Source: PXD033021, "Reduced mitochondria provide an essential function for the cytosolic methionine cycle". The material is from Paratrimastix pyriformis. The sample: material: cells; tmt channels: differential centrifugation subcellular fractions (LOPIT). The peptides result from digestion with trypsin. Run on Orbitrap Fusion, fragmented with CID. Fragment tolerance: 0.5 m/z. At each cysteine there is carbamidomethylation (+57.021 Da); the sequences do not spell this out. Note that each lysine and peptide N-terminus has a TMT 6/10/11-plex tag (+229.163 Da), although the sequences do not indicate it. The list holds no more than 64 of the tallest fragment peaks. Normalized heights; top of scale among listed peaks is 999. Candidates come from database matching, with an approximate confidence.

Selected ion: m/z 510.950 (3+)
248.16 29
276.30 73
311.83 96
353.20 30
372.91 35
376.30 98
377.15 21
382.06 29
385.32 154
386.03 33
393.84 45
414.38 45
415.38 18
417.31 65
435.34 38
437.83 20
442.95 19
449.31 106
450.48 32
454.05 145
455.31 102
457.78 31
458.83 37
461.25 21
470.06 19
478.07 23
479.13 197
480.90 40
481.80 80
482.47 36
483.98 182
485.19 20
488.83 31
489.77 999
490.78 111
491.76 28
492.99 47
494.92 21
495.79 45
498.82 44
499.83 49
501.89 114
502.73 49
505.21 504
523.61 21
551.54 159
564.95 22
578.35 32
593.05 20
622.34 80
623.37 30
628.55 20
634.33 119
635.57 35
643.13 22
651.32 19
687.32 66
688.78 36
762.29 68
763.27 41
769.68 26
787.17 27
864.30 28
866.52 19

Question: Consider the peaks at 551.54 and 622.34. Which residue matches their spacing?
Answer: The residue mass of alanine (A) is 71.04, which matches the gap of 70.80.

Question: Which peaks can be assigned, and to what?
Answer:
m/z 311.83: b4++
m/z 376.30: y1+
m/z 377.15: y1+ iso1
m/z 385.32: b5++
m/z 414.38: b2+
m/z 449.31: b6++
m/z 455.31: y5++
m/z 481.80: y6-H2O++
m/z 551.54: b3+
m/z 622.34: b4+
m/z 623.37: b4+ iso1
m/z 634.33: y3+
m/z 762.29: y4+
m/z 763.27: y4+ iso1

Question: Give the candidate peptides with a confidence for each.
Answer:
1) ALHAM(+15.99)QEEK: 99%

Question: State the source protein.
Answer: Guanylate-binding protein 2 (PAPYR_4649, A0ABQ8ULM7), residues 445 to 453.

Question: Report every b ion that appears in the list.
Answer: b2, b3, b4, b5 and b6.

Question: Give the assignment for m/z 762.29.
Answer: The peak at m/z 762.29 is y4+: the last 4 residues (QEEK), charge 1+.

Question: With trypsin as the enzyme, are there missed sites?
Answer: Count: 0.